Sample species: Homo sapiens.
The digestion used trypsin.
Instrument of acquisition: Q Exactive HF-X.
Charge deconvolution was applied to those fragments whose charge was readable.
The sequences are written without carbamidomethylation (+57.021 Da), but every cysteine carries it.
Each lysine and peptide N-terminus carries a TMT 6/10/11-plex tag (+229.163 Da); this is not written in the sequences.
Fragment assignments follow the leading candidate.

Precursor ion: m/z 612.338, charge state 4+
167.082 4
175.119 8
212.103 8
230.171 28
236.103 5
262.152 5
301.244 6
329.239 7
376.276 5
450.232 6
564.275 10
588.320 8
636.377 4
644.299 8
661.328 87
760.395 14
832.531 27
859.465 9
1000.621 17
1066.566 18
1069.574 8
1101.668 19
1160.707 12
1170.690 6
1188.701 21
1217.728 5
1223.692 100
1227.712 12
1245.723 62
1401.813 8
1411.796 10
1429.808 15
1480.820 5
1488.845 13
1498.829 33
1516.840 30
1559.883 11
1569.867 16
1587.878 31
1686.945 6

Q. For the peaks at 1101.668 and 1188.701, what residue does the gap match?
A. The spacing of 87.033 matches serine (S), whose residue mass is 87.032.

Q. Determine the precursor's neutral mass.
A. 2445.323 Da, calculated as (m/z − 1.00728) × 4.

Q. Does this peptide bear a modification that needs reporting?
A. No, there is none to report.

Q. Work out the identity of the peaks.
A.
m/z 661.33: y6
m/z 1245.72: b9
m/z 1498.83: b12-H2O
m/z 1587.88: b13
m/z 1516.84: b12
m/z 230.17: whole tag
m/z 832.53: b4
m/z 1188.70: b8
m/z 1101.67: b7
m/z 1000.62: b6
m/z 1569.87: b13-H2O
m/z 1429.81: b11
m/z 760.40: y7
m/z 1488.85: a12
m/z 1227.71: b9-H2O
m/z 1160.71: a8
m/z 1559.88: a13
m/z 564.28: y5
m/z 1411.80: b11-H2O
m/z 859.47: y8
m/z 1401.81: a11
m/z 644.30: y6-NH3
m/z 212.10: int PN
m/z 175.12: y1
m/z 450.23: y4
m/z 1686.95: b14
m/z 1170.69: b8-H2O
m/z 1217.73: a9
m/z 262.15: y2

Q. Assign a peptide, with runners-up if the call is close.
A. ASSKPATSGPSSAVVPNTSSR
P(correct): 99%

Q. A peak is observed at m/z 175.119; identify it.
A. Ion y1 is the peak at m/z 175.119: the last residue (R), charge 1+.

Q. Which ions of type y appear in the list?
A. y1, y2, y4, y5, y6, y7 and y8.